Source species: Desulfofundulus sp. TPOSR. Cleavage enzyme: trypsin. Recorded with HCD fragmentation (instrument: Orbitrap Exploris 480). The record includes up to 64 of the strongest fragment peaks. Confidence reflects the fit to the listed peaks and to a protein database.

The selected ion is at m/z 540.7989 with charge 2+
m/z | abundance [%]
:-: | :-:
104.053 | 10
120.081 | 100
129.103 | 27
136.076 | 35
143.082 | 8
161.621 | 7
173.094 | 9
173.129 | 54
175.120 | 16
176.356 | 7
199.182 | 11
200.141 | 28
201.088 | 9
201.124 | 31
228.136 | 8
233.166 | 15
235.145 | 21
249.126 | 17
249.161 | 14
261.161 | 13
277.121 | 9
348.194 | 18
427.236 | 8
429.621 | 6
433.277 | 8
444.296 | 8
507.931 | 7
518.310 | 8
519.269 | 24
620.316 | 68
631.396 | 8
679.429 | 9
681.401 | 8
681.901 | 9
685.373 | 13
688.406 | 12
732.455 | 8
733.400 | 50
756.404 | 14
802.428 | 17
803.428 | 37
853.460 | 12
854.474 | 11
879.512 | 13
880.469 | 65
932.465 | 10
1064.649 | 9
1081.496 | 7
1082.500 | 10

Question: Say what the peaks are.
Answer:
y1: 175.120
y4: 519.269
y5: 620.316
y6: 733.400
y7: 880.469
b2: 201.124
b3: 348.194
a2: 173.129
int. LF-CO: 233.166
int. LF: 261.161
Imm-F: 120.081

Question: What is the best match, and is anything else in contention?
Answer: SLFLTGWTR [99%]

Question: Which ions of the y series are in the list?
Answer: y1, y4, y5, y6 and y7.

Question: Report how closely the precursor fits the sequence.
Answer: Computed m/z 540.7955, giving +6.3 ppm error.